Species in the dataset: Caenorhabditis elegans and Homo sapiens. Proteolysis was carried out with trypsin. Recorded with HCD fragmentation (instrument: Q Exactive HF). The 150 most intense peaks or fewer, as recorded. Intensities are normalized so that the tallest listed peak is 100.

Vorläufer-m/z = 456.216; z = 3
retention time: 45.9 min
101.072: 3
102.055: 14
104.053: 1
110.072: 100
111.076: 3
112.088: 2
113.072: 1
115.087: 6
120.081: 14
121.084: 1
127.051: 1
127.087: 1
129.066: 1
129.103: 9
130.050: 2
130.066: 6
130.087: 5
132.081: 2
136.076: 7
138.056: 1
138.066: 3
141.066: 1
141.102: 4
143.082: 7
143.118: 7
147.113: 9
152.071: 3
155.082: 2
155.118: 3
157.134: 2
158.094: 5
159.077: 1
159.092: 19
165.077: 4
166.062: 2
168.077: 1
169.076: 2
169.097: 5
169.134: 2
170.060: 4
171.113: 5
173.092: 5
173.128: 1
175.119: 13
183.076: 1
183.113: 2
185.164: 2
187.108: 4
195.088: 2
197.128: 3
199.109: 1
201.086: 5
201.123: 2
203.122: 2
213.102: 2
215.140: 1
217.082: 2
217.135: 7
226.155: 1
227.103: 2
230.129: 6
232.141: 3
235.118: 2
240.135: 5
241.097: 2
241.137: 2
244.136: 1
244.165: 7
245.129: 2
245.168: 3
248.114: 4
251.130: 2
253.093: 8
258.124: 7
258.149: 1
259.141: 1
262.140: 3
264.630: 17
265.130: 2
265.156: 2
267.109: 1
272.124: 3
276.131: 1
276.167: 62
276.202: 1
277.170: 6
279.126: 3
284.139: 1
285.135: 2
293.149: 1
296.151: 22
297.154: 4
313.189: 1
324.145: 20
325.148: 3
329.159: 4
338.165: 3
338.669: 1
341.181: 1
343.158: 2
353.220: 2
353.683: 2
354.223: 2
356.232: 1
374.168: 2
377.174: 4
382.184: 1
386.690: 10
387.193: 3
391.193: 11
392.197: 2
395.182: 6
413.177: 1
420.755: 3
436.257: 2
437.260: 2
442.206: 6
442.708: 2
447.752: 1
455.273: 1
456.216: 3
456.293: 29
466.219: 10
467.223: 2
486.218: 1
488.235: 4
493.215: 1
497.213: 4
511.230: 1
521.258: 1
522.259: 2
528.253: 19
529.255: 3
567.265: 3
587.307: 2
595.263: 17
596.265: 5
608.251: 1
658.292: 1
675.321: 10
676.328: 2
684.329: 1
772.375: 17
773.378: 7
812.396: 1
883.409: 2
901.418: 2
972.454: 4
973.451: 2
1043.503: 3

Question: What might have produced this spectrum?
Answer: {"HWAAEPFHDTR": "secure"}

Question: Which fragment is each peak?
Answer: 102.06 Imm-E, 110.07 Imm-H, 111.08 Imm-H iso1, 112.09 Imm-R-NH3, 115.09 internal AA-CO, 120.08 Imm-F, 121.08 Imm-F iso1, 143.08 internal AA, 158.09 y(1)-NH3, 159.09 Imm-W, 173.09 internal AE-CO, 175.12 y(1), 183.08 internal AE-H2O, 199.11 internal EP-CO, 201.09 internal AE, 217.08 internal DT, 217.14 internal PF-CO, 227.10 internal EP, 230.13 internal WA-CO, 245.13 internal PF, 253.09 internal HD, 258.12 internal WA, 259.14 y(2)-NH3, 264.63 y(4)^2, 265.13 y(4)^2 iso1, 272.12 internal AAE, 276.17 y(2), 277.17 y(2) iso1, 285.14 internal FH, 296.15 a(2), 297.15 a(2) iso1, 324.15 b(2), 325.15 b(2) iso1, 329.16 y(5)-H2O^2, 338.17 y(5)^2, 338.67 y(5)^2 iso1, 374.17 y(3)-NH3, 377.17 b(3)-H2O, 386.69 y(6)^2, 387.19 y(6)^2 iso1, 391.19 y(3), 392.20 y(3) iso1, 395.18 b(3), 442.21 y(7)-H2O^2, 442.71 y(7)-H2O^2 iso1, 456.22 precursor^3, 466.22 b(4), 467.22 b(4) iso1, 497.21 internal PFHD, 511.23 y(4)-NH3, 528.25 y(4), 529.26 y(4) iso1, 567.27 a(5), 595.26 b(5), 596.27 b(5) iso1, 658.29 y(5)-NH3, 675.32 y(5), 676.33 y(5) iso1, 772.38 y(6), 773.38 y(6) iso1, 883.41 y(7)-H2O, 901.42 y(7), 972.45 y(8), 973.45 y(8) iso1

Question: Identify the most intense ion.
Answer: What appears at m/z 110.072 is Imm-H, namely the immonium ion of histidine.